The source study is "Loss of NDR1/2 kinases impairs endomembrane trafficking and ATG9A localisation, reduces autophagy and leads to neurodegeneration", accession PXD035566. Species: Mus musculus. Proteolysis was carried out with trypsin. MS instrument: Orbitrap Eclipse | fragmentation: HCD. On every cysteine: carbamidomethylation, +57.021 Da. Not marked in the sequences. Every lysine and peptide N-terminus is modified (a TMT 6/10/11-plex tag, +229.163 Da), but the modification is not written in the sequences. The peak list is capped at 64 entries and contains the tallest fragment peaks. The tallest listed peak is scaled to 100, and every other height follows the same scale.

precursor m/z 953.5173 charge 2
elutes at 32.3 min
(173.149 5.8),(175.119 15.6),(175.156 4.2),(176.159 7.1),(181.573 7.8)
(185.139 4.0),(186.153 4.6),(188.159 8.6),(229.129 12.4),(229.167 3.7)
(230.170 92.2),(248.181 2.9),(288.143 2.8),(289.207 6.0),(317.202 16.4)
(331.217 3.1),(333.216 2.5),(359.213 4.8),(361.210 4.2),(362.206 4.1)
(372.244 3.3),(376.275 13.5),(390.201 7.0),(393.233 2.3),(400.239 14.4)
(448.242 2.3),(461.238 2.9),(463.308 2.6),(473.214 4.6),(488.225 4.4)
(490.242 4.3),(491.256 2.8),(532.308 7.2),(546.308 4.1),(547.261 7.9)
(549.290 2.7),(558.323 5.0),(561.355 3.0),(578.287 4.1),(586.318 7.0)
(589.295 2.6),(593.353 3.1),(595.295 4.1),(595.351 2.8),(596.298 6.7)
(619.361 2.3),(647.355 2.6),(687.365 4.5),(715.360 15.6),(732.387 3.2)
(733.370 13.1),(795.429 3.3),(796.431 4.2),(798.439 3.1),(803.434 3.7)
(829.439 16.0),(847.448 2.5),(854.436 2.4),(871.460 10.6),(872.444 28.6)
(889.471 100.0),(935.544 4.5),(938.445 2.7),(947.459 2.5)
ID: STQTAPSSAPSTGQK
How sure: high, 90%
PTMs: only the fixed ones
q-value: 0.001
Protein: Nuclear pore complex protein Nup214 (Nup214, Q80U93)
Residues: 645-659
Protein's organism: Mus musculus
Observed mass: 1905.020 Da
Stretches of unproven order: T2-Q3, A5-T12, G13-Q14
Fragment ions:
intact tag 230.170
b1 317.202
b2-H2O 400.239
y1 376.275
a1 289.207
b3 546.308
y3 561.355
b4 647.355
a4 619.361